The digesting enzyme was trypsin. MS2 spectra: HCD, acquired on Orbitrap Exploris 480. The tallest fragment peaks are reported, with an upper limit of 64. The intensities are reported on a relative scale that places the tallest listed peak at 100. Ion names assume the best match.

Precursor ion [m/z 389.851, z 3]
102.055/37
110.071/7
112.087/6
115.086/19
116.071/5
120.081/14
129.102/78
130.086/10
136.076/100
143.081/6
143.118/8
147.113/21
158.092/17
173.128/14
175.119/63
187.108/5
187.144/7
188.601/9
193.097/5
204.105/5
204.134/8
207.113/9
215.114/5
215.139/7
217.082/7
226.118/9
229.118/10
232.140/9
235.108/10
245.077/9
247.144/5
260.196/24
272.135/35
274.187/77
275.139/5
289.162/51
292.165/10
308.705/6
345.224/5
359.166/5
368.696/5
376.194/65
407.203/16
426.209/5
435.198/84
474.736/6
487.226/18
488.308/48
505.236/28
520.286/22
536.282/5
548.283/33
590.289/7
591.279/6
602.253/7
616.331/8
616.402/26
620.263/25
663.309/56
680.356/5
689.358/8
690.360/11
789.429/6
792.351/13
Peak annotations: 136.076 -> Y immonium; 435.198 -> b(3); 376.194 -> y(4); 175.119 -> y(1); 663.309 -> b(5); 289.162 -> y(3); 102.055 -> E immonium; 272.135 -> b(2); 548.283 -> b(4); 505.236 -> y(5); 620.263 -> y(6); 520.286 -> a(4); 487.226 -> y(5)-H2O; 158.092 -> y(1)-NH3; 407.203 -> a(3); 792.351 -> b(6); 229.118 -> internal LD; 245.077 -> internal DE; 232.140 -> y(2); 188.601 -> y(4)(2+); 602.253 -> y(6)-H2O; 217.082 -> internal ES; 112.087 -> R-NH3 immonium; 359.166 -> y(4)-NH3; 215.114 -> y(2)-NH3
Peptide call: RDYLDESGGR (confidence 0.99)
Modified residues: none | Calculated mass: 1166.5316 Da | Share of listed intensity explained: 58% | Bonds covered: 8 of 9 | Measured neutral mass: 1166.531 Da | Stretches of unproven order: R1-D2